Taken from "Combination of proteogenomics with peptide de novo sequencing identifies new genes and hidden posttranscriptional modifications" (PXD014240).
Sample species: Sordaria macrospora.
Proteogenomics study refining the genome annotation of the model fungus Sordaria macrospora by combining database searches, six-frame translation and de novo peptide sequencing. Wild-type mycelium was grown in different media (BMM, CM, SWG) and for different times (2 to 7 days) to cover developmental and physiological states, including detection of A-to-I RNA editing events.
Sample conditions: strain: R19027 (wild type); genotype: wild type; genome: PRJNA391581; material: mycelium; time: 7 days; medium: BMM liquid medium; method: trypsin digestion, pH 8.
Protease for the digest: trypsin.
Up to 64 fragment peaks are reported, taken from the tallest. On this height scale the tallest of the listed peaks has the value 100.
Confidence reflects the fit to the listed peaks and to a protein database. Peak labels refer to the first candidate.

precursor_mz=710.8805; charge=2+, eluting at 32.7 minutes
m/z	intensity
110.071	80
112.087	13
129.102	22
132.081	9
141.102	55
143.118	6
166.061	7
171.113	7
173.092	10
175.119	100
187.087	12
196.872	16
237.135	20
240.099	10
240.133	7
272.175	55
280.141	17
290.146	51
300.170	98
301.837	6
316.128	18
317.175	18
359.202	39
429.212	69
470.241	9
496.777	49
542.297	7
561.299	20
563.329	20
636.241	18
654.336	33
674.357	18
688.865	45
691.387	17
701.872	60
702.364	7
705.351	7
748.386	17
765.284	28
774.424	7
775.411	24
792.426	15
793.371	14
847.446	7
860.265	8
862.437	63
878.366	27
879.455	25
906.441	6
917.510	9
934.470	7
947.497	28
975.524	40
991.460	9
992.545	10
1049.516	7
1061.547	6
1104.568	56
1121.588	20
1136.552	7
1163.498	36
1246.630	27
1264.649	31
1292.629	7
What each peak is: imm(R-NH3) (112.087), y1 (175.119), a2 (272.175), b2 (300.170), int WE (316.128), int TTR (359.202), b3 (429.212), y9²⁺ (496.777), b4 (542.297), y10²⁺ (561.299), y11²⁺ (654.336), y6-NH3 (674.357), y6 (691.387), parent-H2O²⁺ (701.872), parent-NH3²⁺ (702.364), y7-H2O (774.424), y7-NH3 (775.411), y7 (792.426), y8-NH3 (862.437), y8 (879.455), y9-NH3 (975.524), y9 (992.545), y10-NH3 (1104.568), y10 (1121.588), b11 (1246.630)
Interpretation: LWELSTGTTTRR [0.99]
Modified residues: none
Theoretical neutral mass: 1419.7470 Da
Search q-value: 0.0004
Protein match: Guanine nucleotide-binding protein subunit beta-like protein (SMACR_07639, A0A8S9A073)
Observed mass: 1419.746 Da